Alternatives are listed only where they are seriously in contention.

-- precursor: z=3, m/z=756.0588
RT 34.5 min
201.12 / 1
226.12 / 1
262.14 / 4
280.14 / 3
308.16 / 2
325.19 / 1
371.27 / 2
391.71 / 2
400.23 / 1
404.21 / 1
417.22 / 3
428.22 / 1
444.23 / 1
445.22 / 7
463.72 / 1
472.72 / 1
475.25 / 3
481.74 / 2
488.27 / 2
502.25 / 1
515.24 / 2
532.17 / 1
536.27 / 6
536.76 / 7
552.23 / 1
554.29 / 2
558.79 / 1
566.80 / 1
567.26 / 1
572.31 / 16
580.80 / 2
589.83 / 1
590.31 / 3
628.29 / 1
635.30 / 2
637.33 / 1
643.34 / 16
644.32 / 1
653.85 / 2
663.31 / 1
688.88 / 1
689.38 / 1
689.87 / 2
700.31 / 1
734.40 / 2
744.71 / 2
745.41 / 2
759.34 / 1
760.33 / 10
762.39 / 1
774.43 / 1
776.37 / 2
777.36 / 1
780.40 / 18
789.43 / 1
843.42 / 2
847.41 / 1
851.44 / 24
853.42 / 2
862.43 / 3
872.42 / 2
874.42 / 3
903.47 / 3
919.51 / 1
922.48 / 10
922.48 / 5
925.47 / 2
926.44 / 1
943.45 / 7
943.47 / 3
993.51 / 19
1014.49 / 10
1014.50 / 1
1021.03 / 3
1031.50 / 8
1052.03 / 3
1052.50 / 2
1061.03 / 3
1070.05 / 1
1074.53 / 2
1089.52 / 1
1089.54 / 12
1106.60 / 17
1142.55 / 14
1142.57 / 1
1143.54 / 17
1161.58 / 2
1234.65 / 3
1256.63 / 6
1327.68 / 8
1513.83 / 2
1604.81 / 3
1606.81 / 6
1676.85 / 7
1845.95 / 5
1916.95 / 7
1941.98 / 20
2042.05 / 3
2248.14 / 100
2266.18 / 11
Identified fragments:
226.12 → b2
262.14 → y2
280.14 → int(AAH)
308.16 → b3-NH3
325.19 → b3
404.21 → y4
417.22 → y9-H2O^2
444.23 → b4-H2O
445.22 → b4-NH3
475.25 → y5
536.27 → b11-H2O^2
536.76 → b11-NH3^2
554.29 → y6-H2O
572.31 → y6
580.80 → b12^2
637.33 → b13^2
643.34 → y7
644.32 → b6-H2O
688.88 → y16^2
689.38 → y16^2 iso1
745.41 → y17^2
759.34 → b7-H2O
760.33 → b7-NH3
762.39 → y8-H2O
777.36 → b7
780.40 → y8
851.44 → y9
872.42 → b8-H2O
922.48 → y10
943.47 → b9-H2O
993.51 → y11
1014.50 → b10-H2O
1021.03 → y22^2
1052.03 → b23-NH3^2
1061.03 → y23-NH3^2
1089.54 → b11
1106.60 → y12
1142.57 → b12-H2O
1143.54 → b12-NH3
1234.65 → y14
1256.63 → b13-NH3
1327.68 → b14-NH3
1606.81 → b17-NH3
1676.85 → b18-H2O
1845.95 → b20-NH3
1916.95 → b21-NH3
1941.98 → y21
Sequence: QPVHAEDLAAGALAAAHAPAAADK
Match confidence: near certain, 99%
Calculated mass: 2265.1502 Da; Error: +1.9 ppm; Share of listed intensity explained: 55%; Bonds covered: 16 of 23; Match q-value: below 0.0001; From protein: NADH-ubiquinone oxidoreductase (CCNA_03538, A0A0H3CF78); Species: Caulobacter vibrioides

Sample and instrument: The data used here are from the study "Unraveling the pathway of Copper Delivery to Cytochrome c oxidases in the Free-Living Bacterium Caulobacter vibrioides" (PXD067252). The sample under study is from Caulobacter vibrioides NA1000. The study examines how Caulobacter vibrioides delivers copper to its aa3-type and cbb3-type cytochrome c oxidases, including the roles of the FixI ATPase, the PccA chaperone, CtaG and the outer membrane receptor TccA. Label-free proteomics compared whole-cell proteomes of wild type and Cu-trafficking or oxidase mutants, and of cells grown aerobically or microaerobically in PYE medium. Experimental condition: strain: NA1000; material: whole cells. Peptides were generated by digestion with trypsin. MS/MS acquired on timsTOF Pro.